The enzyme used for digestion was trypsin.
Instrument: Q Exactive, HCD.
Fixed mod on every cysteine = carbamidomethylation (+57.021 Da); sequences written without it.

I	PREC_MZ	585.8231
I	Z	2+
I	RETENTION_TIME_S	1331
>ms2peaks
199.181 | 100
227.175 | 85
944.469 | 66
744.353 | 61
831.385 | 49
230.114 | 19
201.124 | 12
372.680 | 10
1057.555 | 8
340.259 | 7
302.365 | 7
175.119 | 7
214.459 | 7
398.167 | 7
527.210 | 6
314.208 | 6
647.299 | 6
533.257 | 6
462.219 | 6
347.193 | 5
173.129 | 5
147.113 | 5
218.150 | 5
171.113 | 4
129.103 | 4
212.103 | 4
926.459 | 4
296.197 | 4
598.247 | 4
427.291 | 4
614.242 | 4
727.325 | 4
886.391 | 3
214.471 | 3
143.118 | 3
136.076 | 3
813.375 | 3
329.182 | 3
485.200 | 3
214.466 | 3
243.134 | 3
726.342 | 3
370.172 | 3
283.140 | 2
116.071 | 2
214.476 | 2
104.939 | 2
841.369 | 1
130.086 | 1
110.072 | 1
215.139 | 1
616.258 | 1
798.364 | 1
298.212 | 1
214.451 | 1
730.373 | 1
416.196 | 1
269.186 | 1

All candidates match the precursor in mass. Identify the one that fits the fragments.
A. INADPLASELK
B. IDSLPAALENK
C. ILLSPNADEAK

The answer is C.

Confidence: 0.99
Peaks accounted for:
- 129.103: y(1)-H2O
- 130.086: y(1)-NH3
- 147.113: y(1)
- 199.181: a(2)
- 201.124: y(2)-NH3
- 212.103: internal-PN
- 218.150: y(2)
- 227.175: b(2)
- 283.140: internal-PNA
- 296.197: internal-LLS-H2O
- 314.208: internal-LLS
- 329.182: y(3)-H2O
- 340.259: b(3)
- 347.193: y(3)
- 370.172: internal-SPNA
- 372.680: y(7)++
- 398.167: internal-PNAD
- 416.196: y(8)++
- 427.291: b(4)
- 462.219: y(4)
- 527.210: internal-PNADE
- 533.257: y(5)
- 598.247: internal-PNADEA
- 647.299: y(6)
- 726.342: y(7)-H2O
- 727.325: y(7)-NH3
- 744.353: y(7)
- 813.375: y(8)-H2O
- 831.385: y(8)
- 926.459: y(9)-H2O
- 944.469: y(9)
- 1057.555: y(10)